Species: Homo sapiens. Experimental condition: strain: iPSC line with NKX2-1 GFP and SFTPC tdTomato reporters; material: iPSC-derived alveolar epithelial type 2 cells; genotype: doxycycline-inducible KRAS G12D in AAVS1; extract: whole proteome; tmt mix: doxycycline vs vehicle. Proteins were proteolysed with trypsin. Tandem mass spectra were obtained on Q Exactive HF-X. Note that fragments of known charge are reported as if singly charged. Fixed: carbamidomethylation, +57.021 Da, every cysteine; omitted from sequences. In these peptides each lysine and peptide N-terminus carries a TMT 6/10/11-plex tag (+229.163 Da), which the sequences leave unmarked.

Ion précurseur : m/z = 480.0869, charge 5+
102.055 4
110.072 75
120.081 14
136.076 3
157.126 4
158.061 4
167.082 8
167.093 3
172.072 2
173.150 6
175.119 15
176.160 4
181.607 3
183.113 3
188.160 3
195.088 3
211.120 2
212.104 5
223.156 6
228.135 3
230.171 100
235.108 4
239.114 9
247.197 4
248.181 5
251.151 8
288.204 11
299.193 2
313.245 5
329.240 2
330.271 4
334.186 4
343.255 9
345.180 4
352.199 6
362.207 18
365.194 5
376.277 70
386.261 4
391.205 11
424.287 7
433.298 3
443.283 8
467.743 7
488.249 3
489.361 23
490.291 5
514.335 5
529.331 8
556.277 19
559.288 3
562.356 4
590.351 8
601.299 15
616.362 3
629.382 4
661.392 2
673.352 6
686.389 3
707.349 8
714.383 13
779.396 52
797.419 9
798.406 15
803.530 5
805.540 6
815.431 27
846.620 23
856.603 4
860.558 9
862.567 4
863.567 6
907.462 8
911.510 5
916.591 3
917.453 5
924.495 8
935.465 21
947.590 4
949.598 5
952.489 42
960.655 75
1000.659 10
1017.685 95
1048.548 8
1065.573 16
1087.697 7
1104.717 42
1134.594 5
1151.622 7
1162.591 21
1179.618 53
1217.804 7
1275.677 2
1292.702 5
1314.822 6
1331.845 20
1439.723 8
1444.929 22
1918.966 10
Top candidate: CPNLTHLNLSGNKIK
Est. probability: 0.99
Modified residues: only the fixed ones
Chemical formula: C97[13C]12H185N26[15N]3O28S
Explained intensity: 72%
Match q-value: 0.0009
From protein: Acidic leucine-rich nuclear phosphoprotein 32 family member A (ANP32A, P39687)
Residues the ladder does not order: C1-N3
Peaks accounted for: 230.171: intact tag | 1017.685: y(5) | 960.655: y(4) | 110.072: imm H | 376.277: y(1) | 1179.618: b(8) | 952.489: b(6) | 1104.717: y(6) | 815.431: b(5) | 489.361: y(2) | 846.620: y(3) | 1444.929: y(9) | 1162.591: b(8)-17 | 935.465: b(6)-17 | 1331.845: y(8) | 362.207: a(1) | 1065.573: b(7) | 601.299: b(3) | 798.406: b(5)-17 | 714.383: b(4) | 1000.659: y(5)-17 | 239.114: int TH | 797.419: b(5)-18 | 529.331: int GNK | 1048.548: b(7)-17 | 924.495: a(6) | 251.151: int HL | 1151.622: a(8) | 1217.804: y(7) | 467.743: b(6)-18^2+ | 1087.697: y(6)-17 | 352.199: int LTH | 223.156: int HL-28 | 1314.822: y(8)-17 | 1292.702: b(9) | 212.104: int PN | 365.194: int HLN | 334.186: int LTH-18 | 686.389: a(4) | 228.135: int NL | 616.362: int SGNK | 1275.677: b(9)-17 | 211.120: int TH-28 | 172.072: int GN